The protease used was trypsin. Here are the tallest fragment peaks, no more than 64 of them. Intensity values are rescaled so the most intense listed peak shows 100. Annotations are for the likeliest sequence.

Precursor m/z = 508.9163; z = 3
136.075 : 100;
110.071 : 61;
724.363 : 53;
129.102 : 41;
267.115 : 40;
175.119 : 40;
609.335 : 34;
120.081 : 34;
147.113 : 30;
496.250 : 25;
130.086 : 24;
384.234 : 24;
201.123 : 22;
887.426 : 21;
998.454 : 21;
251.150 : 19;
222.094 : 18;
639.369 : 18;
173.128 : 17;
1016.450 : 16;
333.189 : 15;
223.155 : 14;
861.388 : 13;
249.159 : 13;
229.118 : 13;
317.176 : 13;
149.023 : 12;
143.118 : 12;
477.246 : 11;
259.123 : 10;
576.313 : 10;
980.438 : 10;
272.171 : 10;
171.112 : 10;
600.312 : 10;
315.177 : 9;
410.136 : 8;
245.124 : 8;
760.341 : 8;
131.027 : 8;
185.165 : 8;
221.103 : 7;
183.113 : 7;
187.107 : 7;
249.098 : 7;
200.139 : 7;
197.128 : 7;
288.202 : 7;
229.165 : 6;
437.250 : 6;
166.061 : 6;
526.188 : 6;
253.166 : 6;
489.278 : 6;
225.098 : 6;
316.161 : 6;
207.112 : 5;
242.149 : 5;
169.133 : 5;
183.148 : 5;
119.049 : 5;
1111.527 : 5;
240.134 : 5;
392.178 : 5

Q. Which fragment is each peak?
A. 175.119 is y1, 437.250 is y3, 600.312 is y4, 760.341 is y5, 861.388 is y6, 998.454 is y7, 1111.527 is y8, 980.438 is y7-18, 249.159 is a2, 110.071 is imm H, 136.075 is imm Y

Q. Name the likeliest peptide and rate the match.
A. YLHLHTC(+57.02)YYVR, 99%

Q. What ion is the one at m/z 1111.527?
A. The m/z 1111.527 peak is y8, meaning the last 8 residues (LHTCYYVR), charge 1+.

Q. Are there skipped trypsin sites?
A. No missed cleavages.

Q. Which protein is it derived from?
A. 26S proteasome non-ATPase regulatory subunit 6 (G4VGE8), residues 289 to 299.